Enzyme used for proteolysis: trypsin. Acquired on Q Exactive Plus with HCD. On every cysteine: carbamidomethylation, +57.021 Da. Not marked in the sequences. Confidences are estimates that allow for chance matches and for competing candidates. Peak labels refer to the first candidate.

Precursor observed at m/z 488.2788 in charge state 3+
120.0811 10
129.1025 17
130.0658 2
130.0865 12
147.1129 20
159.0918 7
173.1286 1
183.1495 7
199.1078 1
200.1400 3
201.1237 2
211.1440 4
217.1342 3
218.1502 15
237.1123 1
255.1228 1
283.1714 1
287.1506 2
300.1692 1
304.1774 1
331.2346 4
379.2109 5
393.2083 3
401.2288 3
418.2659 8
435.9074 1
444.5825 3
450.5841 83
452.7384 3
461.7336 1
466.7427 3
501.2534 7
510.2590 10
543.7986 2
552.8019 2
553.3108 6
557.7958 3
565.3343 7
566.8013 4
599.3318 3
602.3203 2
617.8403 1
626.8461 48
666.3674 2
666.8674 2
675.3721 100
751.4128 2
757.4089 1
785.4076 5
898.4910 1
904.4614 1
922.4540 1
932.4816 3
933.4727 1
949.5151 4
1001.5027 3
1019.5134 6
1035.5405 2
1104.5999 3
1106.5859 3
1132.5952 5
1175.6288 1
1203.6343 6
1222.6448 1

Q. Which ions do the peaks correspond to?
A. 147.1129 y1 +K | 218.1502 y2 +A | 331.2346 y3 +L | 418.2659 y4 +S | 565.3343 y5 +F | 283.1714 y5++ | 751.4128 y6 +W | 949.5151 y8 +PT | 553.3108 y9++ +R | 626.8461 y10++ +F | 675.3721 y11++ +P | 450.5841 y11+++ | 211.1440 b2 +LP | 898.4910 b7 | 1132.5952 b9 +FS | 566.8013 b9++ | 129.1025 y1-H2O | 130.0865 y1-NH3 | 200.1400 y2-H2O | 201.1237 y2-NH3 | 932.4816 y8-NH3 | 466.7427 y8-NH3++ | 617.8403 y10-H2O++ | 666.3674 y11-H2O++ | 557.7958 b9-H2O++ | 183.1495 a2 | 1104.5999 a9 | 199.1078 int PT | 304.1774 int FR | 401.2288 int PFR | 599.3318 int PFRPT | 785.4076 int PFRPTW | 120.0811 imm(F) | 159.0918 imm(W) | 666.8674 y11-H2O++ M+1

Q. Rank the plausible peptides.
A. LPFRPTWFSLAK
Est. probability: 99%
Alternatives: none found